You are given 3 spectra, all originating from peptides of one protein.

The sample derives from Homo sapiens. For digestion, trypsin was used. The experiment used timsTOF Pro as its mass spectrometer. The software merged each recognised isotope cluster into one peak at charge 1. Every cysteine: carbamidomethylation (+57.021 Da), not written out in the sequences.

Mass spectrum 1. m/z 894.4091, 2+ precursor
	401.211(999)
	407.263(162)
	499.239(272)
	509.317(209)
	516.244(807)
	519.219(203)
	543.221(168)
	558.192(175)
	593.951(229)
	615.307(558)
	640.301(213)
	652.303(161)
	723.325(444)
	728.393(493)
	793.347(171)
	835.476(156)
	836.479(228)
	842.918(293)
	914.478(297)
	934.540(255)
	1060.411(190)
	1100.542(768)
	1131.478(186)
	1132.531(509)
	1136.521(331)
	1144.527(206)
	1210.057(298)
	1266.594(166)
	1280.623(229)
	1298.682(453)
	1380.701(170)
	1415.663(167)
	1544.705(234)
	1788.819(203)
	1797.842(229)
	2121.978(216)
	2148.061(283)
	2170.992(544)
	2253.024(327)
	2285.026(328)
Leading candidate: GWEWEGEWIVDPER (confidence 99%)
Ion assignments:
	401.211(999) y3
	407.263(162) none
	499.239(272) none
	509.317(209) none
	516.244(807) y4
	519.219(203) none
	543.221(168) none
	558.192(175) none
	593.951(229) none
	615.307(558) y5
	640.301(213) none
	652.303(161) none
	723.325(444) none
	728.393(493) y6
	793.347(171) none
	835.476(156) none
	836.479(228) none
	842.918(293) none
	914.478(297) y7
	934.540(255) none
	1060.411(190) b8
	1100.542(768) y9
	1131.478(186) none
	1132.531(509) none
	1136.521(331) none
	1144.527(206) none
	1210.057(298) none
	1266.594(166) none
	1280.623(229) none
	1298.682(453) none
	1380.701(170) none
	1415.663(167) y11
	1544.705(234) y12
	1788.819(203) none
	1797.842(229) none
	2121.978(216) none
	2148.061(283) none
	2170.992(544) none
	2253.024(327) none
	2285.026(328) none

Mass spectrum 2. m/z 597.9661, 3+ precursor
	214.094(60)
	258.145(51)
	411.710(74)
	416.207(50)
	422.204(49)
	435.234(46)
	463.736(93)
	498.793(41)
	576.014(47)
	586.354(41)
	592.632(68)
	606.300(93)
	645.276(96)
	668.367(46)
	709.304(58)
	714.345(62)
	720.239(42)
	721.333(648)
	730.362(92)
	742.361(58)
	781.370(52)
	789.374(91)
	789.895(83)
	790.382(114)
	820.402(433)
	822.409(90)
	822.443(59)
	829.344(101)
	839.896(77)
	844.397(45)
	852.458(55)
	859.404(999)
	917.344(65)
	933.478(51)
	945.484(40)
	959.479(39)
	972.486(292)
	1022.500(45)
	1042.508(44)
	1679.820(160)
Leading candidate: LTEKEEEIVDWWSK (confidence 99%)
Ion assignments:
	214.094(60) none
	258.145(51) internal-EK
	411.710(74) none
	416.207(50) none
	422.204(49) none
	435.234(46) none
	463.736(93) none
	498.793(41) none
	576.014(47) none
	586.354(41) none
	592.632(68) none
	606.300(93) y4
	645.276(96) none
	668.367(46) none
	709.304(58) none
	714.345(62) none
	720.239(42) none
	721.333(648) y5
	730.362(92) b6
	742.361(58) none
	781.370(52) none
	789.374(91) y12++
	789.895(83) none
	790.382(114) none
	820.402(433) y6
	822.409(90) none
	822.443(59) none
	829.344(101) none
	839.896(77) y13++
	844.397(45) none
	852.458(55) none
	859.404(999) b7
	917.344(65) none
	933.478(51) y7
	945.484(40) none
	959.479(39) none
	972.486(292) b8
	1022.500(45) none
	1042.508(44) none
	1679.820(160) none

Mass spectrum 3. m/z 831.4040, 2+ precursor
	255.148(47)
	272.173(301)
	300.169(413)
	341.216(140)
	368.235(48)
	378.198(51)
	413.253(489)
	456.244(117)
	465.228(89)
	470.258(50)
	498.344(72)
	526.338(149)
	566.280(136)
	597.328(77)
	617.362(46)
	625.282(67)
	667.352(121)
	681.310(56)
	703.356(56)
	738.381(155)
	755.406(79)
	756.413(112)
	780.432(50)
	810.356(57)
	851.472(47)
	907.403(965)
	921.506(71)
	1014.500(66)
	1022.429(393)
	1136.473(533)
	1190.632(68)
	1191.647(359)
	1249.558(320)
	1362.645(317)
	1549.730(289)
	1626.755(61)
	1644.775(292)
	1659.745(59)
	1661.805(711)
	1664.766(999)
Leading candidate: WLLLNDPEDTSSGSK (confidence 99%)
Ion assignments:
	255.148(47) none
	272.173(301) a2
	300.169(413) b2
	341.216(140) none
	368.235(48) none
	378.198(51) y4
	413.253(489) b3
	456.244(117) internal-LLND
	465.228(89) y5
	470.258(50) none
	498.344(72) a4
	526.338(149) b4
	566.280(136) y6
	597.328(77) none
	617.362(46) none
	625.282(67) y12++
	667.352(121) none
	681.310(56) y7
	703.356(56) none
	738.381(155) b6-NH3
	755.406(79) b6
	756.413(112) none
	780.432(50) none
	810.356(57) y8
	851.472(47) none
	907.403(965) y9
	921.506(71) none
	1014.500(66) none
	1022.429(393) y10
	1136.473(533) y11
	1190.632(68) none
	1191.647(359) none
	1249.558(320) y12
	1362.645(317) y13
	1549.730(289) none
	1626.755(61) none
	1644.775(292) none
	1659.745(59) none
	1661.805(711) p
	1664.766(999) none

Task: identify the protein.
Myoferlin (MYOF, Q9NZM1).